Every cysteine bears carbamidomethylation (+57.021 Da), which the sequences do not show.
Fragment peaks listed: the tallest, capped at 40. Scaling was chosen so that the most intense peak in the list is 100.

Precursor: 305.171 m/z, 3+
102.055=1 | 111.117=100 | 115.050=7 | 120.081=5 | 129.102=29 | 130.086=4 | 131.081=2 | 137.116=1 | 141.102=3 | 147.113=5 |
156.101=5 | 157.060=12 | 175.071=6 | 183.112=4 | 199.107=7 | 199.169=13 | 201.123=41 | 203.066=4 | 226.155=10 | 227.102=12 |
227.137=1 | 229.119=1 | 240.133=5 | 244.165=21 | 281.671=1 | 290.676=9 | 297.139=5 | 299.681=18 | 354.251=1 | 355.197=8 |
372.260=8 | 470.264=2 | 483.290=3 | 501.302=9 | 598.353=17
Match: SDIPEKPK
Conf.: confident
Next best: none found
Elemental formula: C40H68N10O14
Calculated mass: 912.4916 Da
Bonds covered: 6 of 7
Protein: Nucleolar transcription factor 1 (UBTF, P17480)
Organism: Homo sapiens
Neutral mass: 912.491 Da
Order taken from the database: S1-D2
Annotation:
102.055  E immonium
129.102  y1-H2O
130.086  y1-NH3
147.113  y1
175.071  a2
203.066  b2
226.155  y2-H2O
227.137  y2-NH3
244.165  y2
290.676  y5-H2O^2
299.681  y5^2
354.251  y3-H2O
355.197  PEK internal
372.260  y3
483.290  y4-H2O
501.302  y4
598.353  y5

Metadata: Organism of origin: Homo sapiens. Cleavage enzyme: trypsin. Fragmentation was carried out by HCD, with Q Exactive as the instrument.